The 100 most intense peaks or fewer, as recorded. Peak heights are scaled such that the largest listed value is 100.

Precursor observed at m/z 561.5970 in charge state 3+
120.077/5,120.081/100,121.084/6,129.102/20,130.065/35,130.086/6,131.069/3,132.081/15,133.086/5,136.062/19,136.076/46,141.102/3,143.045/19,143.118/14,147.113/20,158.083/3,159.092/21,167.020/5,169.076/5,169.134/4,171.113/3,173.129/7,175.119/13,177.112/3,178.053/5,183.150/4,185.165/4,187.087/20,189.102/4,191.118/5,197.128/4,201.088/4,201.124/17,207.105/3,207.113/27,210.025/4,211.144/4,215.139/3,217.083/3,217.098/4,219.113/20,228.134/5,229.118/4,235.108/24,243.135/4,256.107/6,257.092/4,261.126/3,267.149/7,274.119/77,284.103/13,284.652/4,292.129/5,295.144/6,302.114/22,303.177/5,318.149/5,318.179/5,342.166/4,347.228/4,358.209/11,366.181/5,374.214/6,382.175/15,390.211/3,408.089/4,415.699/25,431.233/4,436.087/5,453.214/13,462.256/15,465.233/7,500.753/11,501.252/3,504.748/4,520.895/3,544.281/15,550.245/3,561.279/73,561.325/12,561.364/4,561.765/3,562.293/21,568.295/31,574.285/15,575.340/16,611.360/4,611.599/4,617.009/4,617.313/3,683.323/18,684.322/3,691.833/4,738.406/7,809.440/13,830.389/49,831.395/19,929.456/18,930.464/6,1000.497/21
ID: DWSFFAVFDGHAGAR (prob. 99%)
Formula: C79H103N21O21
Calculated mass: 1681.7637 Da
Share of listed intensity explained: 53%
Bond coverage: 10 of 14
Observed mass: 1681.769 Da
Annotated peaks: 175.119 (y1), 303.177 (y3), 374.214 (y4), 568.295 (y6), 284.652 (y6^2+), 683.323 (y7), 342.166 (y7^2+), 830.389 (y8), 415.699 (y8^2+), 929.456 (y9), 465.233 (y9^2+), 1000.497 (y10), 500.753 (y10^2+), 574.285 (y11^2+), 302.114 (b2), 284.103 (b2-18), 274.119 (a2), 143.118 (int(AV-28)), 171.113 (int(AV)), 191.118 (int(FA-28)), 207.113 (int(SF-28)), 217.098 (int(SF-18)), 219.113 (int(FA)), 235.108 (int(SF)), 267.149 (int(FF-28)), 295.144 (int(FF)), 318.179 (int(FAV)), 366.181 (int(FFA)), 382.175 (int(SFF)), 453.214 (int(SFFA)), 120.081 (imm. F), 159.092 (imm. W), 121.084 (imm. F iso1), 501.252 (y10^2+ iso1), 684.322 (y7 iso1), 831.395 (y8 iso1), 930.464 (y9 iso1)

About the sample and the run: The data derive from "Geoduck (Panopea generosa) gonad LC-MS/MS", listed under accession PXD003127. Sample details: organism: Panopea generosa; material: gonad. Protease used: trypsin. Run on Q Exactive, fragmented with HCD.